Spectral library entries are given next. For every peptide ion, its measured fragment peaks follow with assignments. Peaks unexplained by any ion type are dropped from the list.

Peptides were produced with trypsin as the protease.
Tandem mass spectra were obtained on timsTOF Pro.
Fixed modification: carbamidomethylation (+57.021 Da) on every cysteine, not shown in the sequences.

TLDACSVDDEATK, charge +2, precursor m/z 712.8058
(330.163 154) [b3]
(401.201 82) [b4]
(448.240 100) [y4]
(561.234 94) [b5]
(563.259 103) [y5]
(648.255 120) [b6]
(660.278 54) [y6-H2O]
(678.288 320) [y6]
(777.356 302) [y7]
(846.376 76) [y8-H2O]
(864.392 716) [y8]
(1024.427 340) [y9]
(1095.452 221) [y10]
(1210.477 999) [y11]
(1424.614 783) [prec]
Posterior probability: 99%

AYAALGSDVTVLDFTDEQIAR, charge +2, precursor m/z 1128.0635
(547.280 260) [b6]
(832.413 325) [y7]
(939.972 424) [y17^2+]
(949.436 267) [b10]
(966.981 186) [y18-NH3^2+]
(979.471 190) [y8]
(1010.997 196) [y19^2+]
(1030.519 999) [b11-H2O]
(1048.523 256) [b11]
(1094.499 884) [y9]
(1161.606 280) [b12]
(1207.584 691) [y10]
(1276.644 237) [b13]
(1306.651 158) [y11]
(1407.688 733) [y12]
(1423.680 340) [b14]
(1949.955 509) [y18]
Posterior probability: 99%